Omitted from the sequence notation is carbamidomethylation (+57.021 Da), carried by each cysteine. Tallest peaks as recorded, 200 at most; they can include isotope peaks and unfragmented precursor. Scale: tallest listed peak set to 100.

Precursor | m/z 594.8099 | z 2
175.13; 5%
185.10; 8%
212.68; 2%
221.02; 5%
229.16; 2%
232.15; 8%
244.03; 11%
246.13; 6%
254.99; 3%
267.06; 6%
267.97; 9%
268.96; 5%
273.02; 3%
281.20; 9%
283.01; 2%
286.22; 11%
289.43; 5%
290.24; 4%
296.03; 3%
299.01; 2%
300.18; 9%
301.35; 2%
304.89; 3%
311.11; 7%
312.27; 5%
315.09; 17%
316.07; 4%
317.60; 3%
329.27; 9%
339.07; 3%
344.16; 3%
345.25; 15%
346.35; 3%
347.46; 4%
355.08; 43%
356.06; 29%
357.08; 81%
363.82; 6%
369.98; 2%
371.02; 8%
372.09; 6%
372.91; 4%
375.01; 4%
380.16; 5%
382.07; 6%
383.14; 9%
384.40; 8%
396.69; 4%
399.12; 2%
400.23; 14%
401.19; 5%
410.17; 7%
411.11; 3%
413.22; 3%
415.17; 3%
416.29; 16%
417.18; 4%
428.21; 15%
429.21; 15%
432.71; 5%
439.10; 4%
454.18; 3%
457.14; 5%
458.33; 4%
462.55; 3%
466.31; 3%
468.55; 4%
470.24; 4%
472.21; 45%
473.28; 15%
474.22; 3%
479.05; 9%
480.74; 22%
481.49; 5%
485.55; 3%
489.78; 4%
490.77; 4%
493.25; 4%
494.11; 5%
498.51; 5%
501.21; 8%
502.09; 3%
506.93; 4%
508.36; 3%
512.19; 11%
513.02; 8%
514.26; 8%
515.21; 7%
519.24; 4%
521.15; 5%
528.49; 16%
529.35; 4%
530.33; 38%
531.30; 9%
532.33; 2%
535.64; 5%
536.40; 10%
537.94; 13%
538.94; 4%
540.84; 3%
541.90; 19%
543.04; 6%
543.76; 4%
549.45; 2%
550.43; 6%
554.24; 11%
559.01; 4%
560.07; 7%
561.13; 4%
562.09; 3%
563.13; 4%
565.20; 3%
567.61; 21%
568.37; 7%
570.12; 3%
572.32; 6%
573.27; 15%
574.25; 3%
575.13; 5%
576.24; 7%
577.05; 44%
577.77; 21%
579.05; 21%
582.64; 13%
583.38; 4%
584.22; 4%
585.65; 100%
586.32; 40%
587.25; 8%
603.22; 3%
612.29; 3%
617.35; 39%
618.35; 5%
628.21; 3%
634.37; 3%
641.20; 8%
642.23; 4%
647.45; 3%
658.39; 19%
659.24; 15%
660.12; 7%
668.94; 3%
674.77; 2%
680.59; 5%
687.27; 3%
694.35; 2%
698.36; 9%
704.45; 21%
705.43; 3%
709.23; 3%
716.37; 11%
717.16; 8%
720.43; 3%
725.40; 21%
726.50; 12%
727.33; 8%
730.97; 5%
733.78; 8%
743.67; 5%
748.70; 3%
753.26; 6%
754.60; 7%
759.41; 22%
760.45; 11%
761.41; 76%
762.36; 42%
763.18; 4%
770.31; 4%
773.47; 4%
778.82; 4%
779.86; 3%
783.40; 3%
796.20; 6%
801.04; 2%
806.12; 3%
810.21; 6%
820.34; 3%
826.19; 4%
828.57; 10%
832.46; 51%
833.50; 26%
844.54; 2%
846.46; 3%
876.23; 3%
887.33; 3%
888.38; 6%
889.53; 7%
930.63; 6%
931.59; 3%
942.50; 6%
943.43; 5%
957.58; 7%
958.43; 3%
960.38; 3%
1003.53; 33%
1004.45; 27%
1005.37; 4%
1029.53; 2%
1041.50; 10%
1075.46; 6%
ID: LDGAAGSSGGALGR
Match probability: 0.99
Theoretical neutral mass: 1187.5895 Da
Error: +13.3 ppm
Intensity explained: 36%
Bonds covered: 12 of 13
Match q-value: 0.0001
Measured neutral mass: 1187.605 Da
Order not shown by the fragments: L1-D2
Peak identities: y1 (175.13), y2 (232.15), y3 (345.25), y4 (416.29), y5 (473.28), y6 (530.33), y7 (617.35), y8 (704.45), y9 (761.41), y10 (832.46), y12++ (480.74), b2 (229.16), b3 (286.22), b4 (357.08), b5 (428.21), b7 (572.32), b9 (716.37), b12 (957.58), y12-H2O (942.50), b7-H2O (554.24), b9-H2O (698.36), a4 (329.27), a5 (400.23), p-H2O++ (585.65), y4 iso1 (417.18), y5 iso1 (474.22), y6 iso1 (531.30), y7 iso1 (618.35), y8 iso1 (705.43), y9 iso1 (762.36), y10 iso1 (833.50), b12 iso1 (958.43)

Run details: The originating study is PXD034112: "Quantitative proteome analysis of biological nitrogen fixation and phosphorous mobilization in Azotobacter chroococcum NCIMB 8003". Recorded for this sample: organism: Azotobacter chroococcum; strain: NCIMB 8003; material: cells. The sample was digested using trypsin. Run on Orbitrap Fusion, fragmented with CID. Expect fragment mass errors of up to 0.5 m/z.